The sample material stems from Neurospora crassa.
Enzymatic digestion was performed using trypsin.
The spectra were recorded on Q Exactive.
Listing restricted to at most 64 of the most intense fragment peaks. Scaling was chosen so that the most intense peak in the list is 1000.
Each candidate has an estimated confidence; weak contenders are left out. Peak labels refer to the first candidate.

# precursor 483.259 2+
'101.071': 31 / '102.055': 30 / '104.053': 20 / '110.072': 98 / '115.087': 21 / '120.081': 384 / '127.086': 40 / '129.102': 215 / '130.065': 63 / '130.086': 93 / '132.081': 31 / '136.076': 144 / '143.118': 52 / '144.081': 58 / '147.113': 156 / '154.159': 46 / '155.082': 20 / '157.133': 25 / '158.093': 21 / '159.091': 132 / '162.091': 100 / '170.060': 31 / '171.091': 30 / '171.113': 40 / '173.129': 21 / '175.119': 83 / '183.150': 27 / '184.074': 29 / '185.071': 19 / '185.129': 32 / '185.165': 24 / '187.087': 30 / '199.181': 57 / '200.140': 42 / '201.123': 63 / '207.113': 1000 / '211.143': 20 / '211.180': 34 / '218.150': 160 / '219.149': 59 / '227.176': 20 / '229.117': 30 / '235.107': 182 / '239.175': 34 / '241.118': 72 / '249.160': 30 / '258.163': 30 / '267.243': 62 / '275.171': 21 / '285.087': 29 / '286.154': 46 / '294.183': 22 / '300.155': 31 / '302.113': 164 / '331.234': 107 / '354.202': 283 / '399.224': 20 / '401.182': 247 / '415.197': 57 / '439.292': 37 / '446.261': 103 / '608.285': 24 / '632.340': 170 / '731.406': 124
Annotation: y1 +K = 147.113 | y2 +A = 218.150 | y3 +I = 331.234 | y4 +D = 446.261 | y5 +W = 632.340 | y6 +V = 731.406 | b2 +SF = 235.107 | y1-H2O = 129.102 | y1-NH3 = 130.086 | y2-H2O = 200.140 | y2-NH3 = 201.123 | a2 = 207.113 | internal IA-CO = 157.133 | internal IA = 185.129 | internal DI = 229.117 | internal VW = 286.154 | internal DIA = 300.155 | internal WD = 302.113 | internal VWD = 401.182 | internal WDI = 415.197 | Imm-F = 120.081 | Imm-W = 159.091
Peptide call: SFVWDIAK
ID confidence: 0.99
PTMs: none
Formula: C47H68N10O12
Theoretical neutral mass: 964.5018 Da
Bonds covered: 6 of 7
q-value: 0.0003
Order not fixed by the main ion series: S1-F2